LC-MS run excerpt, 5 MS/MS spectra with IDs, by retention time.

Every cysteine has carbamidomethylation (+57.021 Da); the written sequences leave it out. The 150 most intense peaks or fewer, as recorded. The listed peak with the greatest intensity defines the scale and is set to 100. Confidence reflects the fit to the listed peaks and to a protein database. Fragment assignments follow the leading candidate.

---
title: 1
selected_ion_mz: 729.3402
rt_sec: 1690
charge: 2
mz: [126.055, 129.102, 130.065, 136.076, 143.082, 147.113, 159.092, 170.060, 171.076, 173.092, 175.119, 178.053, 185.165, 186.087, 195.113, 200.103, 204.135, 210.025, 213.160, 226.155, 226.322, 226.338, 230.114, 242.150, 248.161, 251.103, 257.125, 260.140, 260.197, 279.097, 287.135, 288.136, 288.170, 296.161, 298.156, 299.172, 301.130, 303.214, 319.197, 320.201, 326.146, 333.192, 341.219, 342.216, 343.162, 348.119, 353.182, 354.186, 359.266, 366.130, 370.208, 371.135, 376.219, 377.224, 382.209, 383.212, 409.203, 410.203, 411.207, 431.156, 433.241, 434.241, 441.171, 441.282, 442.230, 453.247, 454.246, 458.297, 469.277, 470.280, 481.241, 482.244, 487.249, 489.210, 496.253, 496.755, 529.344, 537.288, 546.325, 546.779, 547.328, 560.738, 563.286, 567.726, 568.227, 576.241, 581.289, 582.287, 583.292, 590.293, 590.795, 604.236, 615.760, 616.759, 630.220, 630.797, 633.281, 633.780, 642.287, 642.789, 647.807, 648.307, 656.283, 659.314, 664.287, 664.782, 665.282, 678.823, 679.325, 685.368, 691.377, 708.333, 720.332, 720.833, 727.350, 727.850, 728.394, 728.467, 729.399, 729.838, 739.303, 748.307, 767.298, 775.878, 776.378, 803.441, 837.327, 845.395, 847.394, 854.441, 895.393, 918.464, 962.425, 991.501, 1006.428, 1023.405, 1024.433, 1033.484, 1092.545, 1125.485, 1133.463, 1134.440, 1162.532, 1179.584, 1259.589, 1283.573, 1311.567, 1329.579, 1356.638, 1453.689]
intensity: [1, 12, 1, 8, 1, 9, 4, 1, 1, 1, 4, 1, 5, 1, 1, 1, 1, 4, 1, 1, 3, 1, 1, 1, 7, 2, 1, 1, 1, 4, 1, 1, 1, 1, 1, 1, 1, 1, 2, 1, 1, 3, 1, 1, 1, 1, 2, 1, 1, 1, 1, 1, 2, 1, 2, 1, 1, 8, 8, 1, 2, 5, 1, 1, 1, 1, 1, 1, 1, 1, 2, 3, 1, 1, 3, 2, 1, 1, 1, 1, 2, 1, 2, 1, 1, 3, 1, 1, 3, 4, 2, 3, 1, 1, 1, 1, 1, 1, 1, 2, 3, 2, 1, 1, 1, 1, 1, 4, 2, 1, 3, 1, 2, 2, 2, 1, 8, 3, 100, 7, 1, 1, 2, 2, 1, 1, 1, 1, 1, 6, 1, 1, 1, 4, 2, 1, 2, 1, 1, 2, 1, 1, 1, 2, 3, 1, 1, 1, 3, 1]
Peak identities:
147.113: y1 +K
333.192: y2 +W
434.241: y3 +T
563.286: y4 +E
691.377: y5 +K
854.441: y6 +Y
991.501: y7 +H
496.253: y7^2
1092.545: y8 +T
546.779: y8^2
1179.584: y9 +S
590.293: y9^2
647.807: y10^2 +D
279.097: b2 +YD
366.130: b3 +S
604.236: b5 +TH
767.298: b6 +Y
895.393: b7 +K
1024.433: b8 +E
1125.485: b9 +T
1311.567: b10 +W
656.283: b10^2
129.102: y1-H2O
487.249: y7-H2O^2
581.289: y9-H2O^2
348.119: b3-H2O
1006.428: b8-H2O
251.103: a2
576.241: a5
739.303: a6
1283.573: a10
720.332: p-H2O^2
260.140: internal TW-CO
288.136: internal TW
301.130: internal HY
326.146: internal STH
441.171: internal DSTH
489.210: internal STHY
136.076: immonium Y
159.092: immonium W
496.755: y7^2 M+1
590.795: y9^2 M+1
648.307: y10^2 M+1
720.833: p-H2O^2 M+1
Assignment: YDSTHYKETWK 99%
Chemical formula: C67H92N16O21
Bonds covered: 10 of 10
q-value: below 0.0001

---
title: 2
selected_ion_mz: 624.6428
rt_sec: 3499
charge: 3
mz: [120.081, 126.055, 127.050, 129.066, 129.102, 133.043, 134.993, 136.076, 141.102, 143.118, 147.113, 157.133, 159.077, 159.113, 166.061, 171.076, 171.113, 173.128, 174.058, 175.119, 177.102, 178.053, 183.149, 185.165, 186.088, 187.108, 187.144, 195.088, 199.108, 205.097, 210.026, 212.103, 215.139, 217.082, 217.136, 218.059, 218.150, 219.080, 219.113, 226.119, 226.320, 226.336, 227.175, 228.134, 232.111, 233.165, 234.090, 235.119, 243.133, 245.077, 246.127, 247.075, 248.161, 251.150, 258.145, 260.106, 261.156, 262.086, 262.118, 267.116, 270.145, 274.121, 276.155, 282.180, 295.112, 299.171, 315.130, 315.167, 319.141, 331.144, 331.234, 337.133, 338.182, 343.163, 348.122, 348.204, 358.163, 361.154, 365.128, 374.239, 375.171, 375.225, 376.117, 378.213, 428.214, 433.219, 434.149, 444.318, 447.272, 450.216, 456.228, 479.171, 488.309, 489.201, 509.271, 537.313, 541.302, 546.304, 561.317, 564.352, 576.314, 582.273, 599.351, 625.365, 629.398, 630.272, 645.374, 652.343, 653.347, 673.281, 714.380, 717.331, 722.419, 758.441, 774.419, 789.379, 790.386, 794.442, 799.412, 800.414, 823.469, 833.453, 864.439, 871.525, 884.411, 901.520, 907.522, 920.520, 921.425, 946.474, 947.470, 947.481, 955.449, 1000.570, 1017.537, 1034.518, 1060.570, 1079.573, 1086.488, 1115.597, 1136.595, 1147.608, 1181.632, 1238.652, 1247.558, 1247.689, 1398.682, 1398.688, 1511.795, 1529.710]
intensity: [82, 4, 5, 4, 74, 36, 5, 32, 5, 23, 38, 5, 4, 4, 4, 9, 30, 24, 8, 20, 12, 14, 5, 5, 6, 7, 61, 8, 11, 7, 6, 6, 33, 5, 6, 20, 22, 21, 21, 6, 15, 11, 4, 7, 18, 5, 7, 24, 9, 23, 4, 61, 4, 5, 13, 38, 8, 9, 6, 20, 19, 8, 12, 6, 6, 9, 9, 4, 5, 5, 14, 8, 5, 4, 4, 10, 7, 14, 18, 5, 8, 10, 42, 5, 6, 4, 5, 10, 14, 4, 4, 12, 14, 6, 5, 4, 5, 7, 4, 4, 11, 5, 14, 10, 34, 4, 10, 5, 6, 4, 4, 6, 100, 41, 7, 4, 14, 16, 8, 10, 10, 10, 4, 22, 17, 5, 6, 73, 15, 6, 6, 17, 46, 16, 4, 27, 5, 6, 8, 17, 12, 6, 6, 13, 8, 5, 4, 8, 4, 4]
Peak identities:
147.113: y1 +K
276.155: y2 +E
375.225: y3 +V
488.309: y4 +L
722.419: y6 +PH
823.469: y7 +T
920.520: y8 +P
1181.632: y10 +FN
1238.652: y11 +G
1398.688: y12 +C
260.106: b2 +VC
361.154: b3 +T
1247.558: b11
129.102: y1-H2O
258.145: y2-H2O
1017.537: y9-NH3
509.271: y9-NH3^2
456.228: b4-H2O
673.281: b6-H2O
232.111: a2
319.141: internal GFN
331.144: internal LCG
348.204: internal PHL
365.128: internal CGF
375.171: internal CTL
433.219: internal PTPH
447.272: internal PHLV
479.171: internal CGFN
546.304: internal PTPHL
576.314: internal PHLVE
645.374: internal PTPHLV
120.081: immonium F
133.043: immonium C(cam)
Assignment: VCTLCGFNPTPHLVEK 99%
Chemical formula: C82H130N22O24S2
Bonds covered: 13 of 15
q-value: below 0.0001
Probable second peptide in the scan: MDELEGQLLAK [z=2] - y2 218.150, b2 247.075, y3 331.234, b3 376.117, y4 444.318, b4 489.201, y6 629.398, y7 758.441, y8 871.525, y9 1000.570, y10 1115.597

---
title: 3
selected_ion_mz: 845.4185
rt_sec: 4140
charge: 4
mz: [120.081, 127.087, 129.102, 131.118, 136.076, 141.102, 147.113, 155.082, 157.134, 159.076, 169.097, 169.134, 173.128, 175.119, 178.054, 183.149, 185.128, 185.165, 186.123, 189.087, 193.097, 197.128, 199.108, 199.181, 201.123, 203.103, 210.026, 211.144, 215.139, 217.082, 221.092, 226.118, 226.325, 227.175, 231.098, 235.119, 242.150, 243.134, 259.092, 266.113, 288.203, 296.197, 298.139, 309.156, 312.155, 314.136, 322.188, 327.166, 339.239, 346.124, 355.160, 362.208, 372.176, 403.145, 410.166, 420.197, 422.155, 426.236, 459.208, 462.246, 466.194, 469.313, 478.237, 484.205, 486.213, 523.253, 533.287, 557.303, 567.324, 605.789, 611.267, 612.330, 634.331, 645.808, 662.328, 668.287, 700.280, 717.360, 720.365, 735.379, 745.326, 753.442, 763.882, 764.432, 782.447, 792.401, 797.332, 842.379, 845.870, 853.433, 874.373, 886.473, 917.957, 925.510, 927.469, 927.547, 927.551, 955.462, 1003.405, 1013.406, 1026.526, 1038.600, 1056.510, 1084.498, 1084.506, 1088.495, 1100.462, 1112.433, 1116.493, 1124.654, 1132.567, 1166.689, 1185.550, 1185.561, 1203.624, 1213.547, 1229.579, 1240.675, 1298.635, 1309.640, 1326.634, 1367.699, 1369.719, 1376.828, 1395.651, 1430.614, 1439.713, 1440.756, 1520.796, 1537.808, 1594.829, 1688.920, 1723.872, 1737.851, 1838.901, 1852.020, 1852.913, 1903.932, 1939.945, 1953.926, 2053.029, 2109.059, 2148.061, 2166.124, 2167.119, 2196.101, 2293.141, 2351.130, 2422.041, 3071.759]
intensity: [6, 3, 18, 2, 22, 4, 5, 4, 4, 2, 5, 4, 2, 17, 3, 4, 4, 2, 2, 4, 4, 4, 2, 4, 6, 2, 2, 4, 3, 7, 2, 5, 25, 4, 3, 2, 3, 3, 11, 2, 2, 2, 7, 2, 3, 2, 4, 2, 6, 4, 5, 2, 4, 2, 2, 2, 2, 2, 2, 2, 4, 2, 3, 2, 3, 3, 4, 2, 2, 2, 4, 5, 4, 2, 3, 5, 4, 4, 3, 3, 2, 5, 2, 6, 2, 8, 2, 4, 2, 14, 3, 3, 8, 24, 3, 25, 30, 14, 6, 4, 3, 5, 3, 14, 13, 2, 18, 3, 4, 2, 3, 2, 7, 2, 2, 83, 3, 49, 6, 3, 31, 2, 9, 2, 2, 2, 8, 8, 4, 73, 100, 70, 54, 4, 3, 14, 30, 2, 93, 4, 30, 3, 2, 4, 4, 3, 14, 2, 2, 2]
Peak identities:
175.119: y1 +R
927.547: y9
1240.675: y12 +PTD
1369.719: y13 +E
1440.756: y14 +A
1537.808: y15 +P
1594.829: y16 +G
1723.872: y17 +E
1852.913: y18 +E
1939.945: y19 +S
2053.029: y20 +L
2166.124: y21 +L
211.144: b2 +LP
462.246: b4 +HN
533.287: b5 +A
634.331: b6 +T
735.379: b7 +T
792.401: b8 +G
955.462: b9 +Y
478.237: b9^2
1084.506: b10 +E
1213.547: b11 +E
1326.634: b12 +L
1439.713: b13 +L
720.365: b13^2
763.882: b14^2 +S
612.330: y12-NH3^2
853.433: y17-H2O^2
917.957: y18-H2O^2
309.156: b6-NH3^2
183.149: a2
927.469: a9
1056.510: a10
1185.550: a11
1298.635: a12
127.087: internal GP-CO
141.102: internal PA-CO
155.082: internal GP
157.134: internal AL-CO
159.076: internal TG
169.097: internal PA
173.128: internal LS-CO
185.128: internal AL
189.087: internal SE-CO
193.097: internal GY-CO
199.108: internal PT
199.181: internal LL-CO
201.123: internal LS
203.103: internal TT
215.139: internal EL-CO
217.082: internal SE
221.092: internal GY
226.118: internal GPA
227.175: internal LL
231.098: internal EE-CO
235.119: internal PH
242.150: internal LQ
243.134: internal EL
259.092: internal EE
298.139: internal PAE
314.136: internal PTD
346.124: internal SEE
355.160: internal EGPA
372.176: internal EEL
403.145: internal SEEG
420.197: internal PHNA
422.155: internal YEE
459.208: internal LSEE
611.267: internal PAEPTD
136.076: immonium Y
2167.119: y21 M+1
Assignment: LPHNATTGYEELLSEEGPAEPTDGALQGGLRR 99%
Chemical formula: C144H228N42O52
Bonds covered: 20 of 31
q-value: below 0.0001

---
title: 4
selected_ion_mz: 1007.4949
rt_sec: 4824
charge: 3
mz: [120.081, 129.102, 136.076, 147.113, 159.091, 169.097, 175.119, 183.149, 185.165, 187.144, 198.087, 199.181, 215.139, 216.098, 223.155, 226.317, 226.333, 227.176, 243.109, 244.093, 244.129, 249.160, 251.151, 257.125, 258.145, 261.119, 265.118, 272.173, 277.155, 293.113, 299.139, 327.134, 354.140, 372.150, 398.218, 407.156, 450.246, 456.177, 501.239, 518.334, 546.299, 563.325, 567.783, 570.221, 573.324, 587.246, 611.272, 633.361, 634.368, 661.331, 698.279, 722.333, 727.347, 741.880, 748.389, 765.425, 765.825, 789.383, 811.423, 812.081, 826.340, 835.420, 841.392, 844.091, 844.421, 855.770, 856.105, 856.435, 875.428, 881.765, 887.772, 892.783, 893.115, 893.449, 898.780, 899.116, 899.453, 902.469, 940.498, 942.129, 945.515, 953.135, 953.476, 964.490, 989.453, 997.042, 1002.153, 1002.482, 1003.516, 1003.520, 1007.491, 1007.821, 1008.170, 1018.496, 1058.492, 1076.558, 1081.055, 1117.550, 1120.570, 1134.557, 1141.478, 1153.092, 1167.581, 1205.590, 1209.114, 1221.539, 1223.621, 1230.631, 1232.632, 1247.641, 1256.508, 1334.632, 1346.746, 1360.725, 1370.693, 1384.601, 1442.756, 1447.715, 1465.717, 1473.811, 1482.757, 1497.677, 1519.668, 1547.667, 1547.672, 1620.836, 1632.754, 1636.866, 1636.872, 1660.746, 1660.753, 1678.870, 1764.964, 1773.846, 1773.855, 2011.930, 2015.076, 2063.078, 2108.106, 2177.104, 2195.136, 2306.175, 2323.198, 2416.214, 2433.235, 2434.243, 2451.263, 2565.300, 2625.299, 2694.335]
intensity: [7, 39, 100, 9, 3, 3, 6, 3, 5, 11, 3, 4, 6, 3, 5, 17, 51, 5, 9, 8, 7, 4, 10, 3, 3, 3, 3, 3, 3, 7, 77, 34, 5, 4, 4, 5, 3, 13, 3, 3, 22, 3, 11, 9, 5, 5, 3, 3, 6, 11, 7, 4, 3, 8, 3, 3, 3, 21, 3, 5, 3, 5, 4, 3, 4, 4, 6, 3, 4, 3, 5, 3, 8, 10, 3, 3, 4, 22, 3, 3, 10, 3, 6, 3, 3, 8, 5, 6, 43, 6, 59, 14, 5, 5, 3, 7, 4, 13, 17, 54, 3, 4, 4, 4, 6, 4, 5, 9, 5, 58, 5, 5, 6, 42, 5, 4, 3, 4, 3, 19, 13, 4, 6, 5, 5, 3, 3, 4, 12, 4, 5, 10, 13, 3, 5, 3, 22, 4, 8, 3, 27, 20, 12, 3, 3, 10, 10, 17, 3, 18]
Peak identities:
147.113: y1 +K
546.299: y4 +RNE
661.331: y5 +D
789.383: y6 +Q
902.469: y7 +L
1003.516: y8 +T
1134.557: y9 +M
567.783: y9^2
1247.641: y10 +L
1360.725: y11 +I
1473.811: y12 +I
1636.872: y13 +Y
1764.964: y14 +K
940.498: y15^2 +D
997.042: y16^2 +L
2108.106: y17 +D
2195.136: y18 +S
2323.198: y19 +Q
2451.263: y20 +Q
2565.300: y21 +N
855.770: y21^3
2694.335: y22 +E
898.780: y22^3
953.135: y23^3 +Y
327.134: b2 +YY
456.177: b3 +E
570.221: b4 +N
698.279: b5 +Q
826.340: b6 +Q
1141.478: b9 +SDL
1256.508: b10 +D
1384.601: b11 +K
1547.667: b12 +Y
1660.746: b13 +I
1773.846: b14 +I
129.102: y1-H2O
258.145: y2-H2O
2306.175: y19-NH3
1153.092: y19-H2O^2
2433.235: y20-H2O
2434.243: y20-NH3
765.825: b12-NH3^2
299.139: a2
1519.668: a12
1632.754: a13
1007.491: p^3
187.144: internal TL-CO
198.087: internal QS-H2O
199.181: internal II-CO
215.139: internal TL
216.098: internal QS
227.176: internal II
243.109: internal NQ
244.093: internal EN
244.129: internal DK
249.160: internal YI-CO
257.125: internal QQ
265.118: internal YE-CO
277.155: internal YI
293.113: internal YE
354.140: internal ENQ-H2O
372.150: internal ENQ
407.156: internal YEN
518.334: internal KYII
136.076: immonium Y
856.105: y21^3 M+1
856.435: y21^3 M+2
899.116: y22^3 M+1
899.453: y22^3 M+2
953.476: y23^3 M+1
1007.821: p^3 M+1
Assignment: YYENQQSDLDKYIILMTLQDRNEK 99%
Chemical formula: C132H206N34O45S
Bonds covered: 21 of 23
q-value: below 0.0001

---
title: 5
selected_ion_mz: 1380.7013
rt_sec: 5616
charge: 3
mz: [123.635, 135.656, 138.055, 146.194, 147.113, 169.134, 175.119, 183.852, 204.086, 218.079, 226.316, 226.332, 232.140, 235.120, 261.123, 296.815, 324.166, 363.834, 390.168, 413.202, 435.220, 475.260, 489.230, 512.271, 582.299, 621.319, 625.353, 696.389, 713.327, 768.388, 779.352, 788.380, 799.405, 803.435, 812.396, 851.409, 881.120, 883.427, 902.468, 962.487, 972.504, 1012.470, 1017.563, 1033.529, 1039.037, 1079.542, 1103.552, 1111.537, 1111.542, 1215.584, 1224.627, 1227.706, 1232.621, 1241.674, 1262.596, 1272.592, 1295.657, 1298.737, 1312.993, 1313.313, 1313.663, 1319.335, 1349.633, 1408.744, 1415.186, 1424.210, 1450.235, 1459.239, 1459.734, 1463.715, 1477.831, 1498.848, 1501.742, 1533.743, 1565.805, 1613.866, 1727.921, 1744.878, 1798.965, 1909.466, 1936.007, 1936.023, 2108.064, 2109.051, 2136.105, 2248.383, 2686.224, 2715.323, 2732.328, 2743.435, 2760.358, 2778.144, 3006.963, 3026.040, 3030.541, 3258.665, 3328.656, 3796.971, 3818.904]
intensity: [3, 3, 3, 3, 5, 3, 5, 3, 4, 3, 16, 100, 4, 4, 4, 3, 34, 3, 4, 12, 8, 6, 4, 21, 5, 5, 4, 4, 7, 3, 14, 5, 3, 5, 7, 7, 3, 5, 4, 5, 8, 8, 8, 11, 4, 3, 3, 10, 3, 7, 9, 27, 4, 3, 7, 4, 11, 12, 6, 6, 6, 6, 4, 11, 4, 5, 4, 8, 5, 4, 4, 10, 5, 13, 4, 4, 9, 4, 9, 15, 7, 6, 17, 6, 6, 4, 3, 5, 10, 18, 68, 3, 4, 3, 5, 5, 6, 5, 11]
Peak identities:
147.113: y1 +K
435.220: y5
621.319: y7 +SV
851.409: y9 +TE
1215.584: y12 +HQV
2108.064: y19
2732.328: y25
3328.656: y31
324.166: b3 +SVH
713.327: b6 +PYE
812.396: b7 +V
883.427: b8 +A
1012.470: b9 +E
1111.542: b10 +V
1224.627: b11 +I
1295.657: b12 +A
1408.744: b13 +L
2715.323: y25-NH3
1450.235: y27-NH3^2
390.168: internal PYE
489.230: internal PYEV
2109.051: y19 M+1
Assignment: SVHPYEVAEVIALPVEQGNPPYLHWVHQVTESVSGSGK 90%
Chemical formula: C188H283N49O57
Bonds covered: 15 of 37
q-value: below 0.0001

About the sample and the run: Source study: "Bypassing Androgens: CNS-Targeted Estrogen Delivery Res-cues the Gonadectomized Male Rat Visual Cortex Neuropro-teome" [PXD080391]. The sample was sourced from Rattus norvegicus. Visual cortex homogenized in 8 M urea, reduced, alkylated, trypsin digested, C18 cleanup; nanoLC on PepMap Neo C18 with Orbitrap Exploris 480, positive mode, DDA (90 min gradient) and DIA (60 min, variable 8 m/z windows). The sample: strain: Brown Norway; material: visual cortex; treatment: orchiectomy. Enzymatic digestion was performed using trypsin. Source instrument: Orbitrap Exploris 480.